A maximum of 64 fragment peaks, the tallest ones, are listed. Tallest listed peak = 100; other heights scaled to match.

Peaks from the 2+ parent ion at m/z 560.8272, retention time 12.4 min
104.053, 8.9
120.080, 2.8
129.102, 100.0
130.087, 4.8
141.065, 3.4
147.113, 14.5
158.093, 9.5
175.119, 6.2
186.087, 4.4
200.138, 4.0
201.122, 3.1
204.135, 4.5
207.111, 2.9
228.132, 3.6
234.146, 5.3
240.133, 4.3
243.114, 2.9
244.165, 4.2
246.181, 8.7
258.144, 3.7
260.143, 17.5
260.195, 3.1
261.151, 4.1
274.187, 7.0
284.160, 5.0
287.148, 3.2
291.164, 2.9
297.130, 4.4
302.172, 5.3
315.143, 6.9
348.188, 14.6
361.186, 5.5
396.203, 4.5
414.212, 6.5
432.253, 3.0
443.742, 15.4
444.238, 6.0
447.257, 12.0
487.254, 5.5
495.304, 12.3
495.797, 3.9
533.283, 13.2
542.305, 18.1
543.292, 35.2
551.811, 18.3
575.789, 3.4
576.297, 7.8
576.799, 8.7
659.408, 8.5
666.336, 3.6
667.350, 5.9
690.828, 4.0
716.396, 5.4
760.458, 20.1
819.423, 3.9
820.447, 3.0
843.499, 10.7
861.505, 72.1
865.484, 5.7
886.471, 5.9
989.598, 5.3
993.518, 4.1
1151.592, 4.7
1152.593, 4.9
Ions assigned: 104.053 -> imm. M, 129.102 -> y1-H2O, 130.087 -> y1-NH3, 147.113 -> y1, 201.122 -> int TV, 234.146 -> y2, 243.114 -> b2-NH3, 260.143 -> b2, 284.160 -> int TTV-H2O, 291.164 -> y3, 302.172 -> int TTV, 348.188 -> y4, 361.186 -> b3, 447.257 -> y5, 495.304 -> y10++, 543.292 -> b5-H2O, 659.408 -> y7, 760.458 -> y8, 843.499 -> y9-H2O, 861.505 -> y9, 989.598 -> y10
Sequence: MKTTVIVGGSK (near certain)
Formula: C48H89N13O15S; Calculated mass: 1119.6322 Da; Precursor error: +6.8 ppm; Observed mass: 1119.640 Da

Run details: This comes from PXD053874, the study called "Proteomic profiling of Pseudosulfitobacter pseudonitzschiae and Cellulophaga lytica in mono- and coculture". Species listed for the study: Cellulophaga lytica and Pseudosulfitobacter pseudonitzschiae. Experimental condition: material: cells from agar colonies; medium: RMAR agar (1.2% agar). The protein sample was treated with trypsin for digestion. The instrument in this experiment was Orbitrap Exploris 480; ions were fragmented by HCD.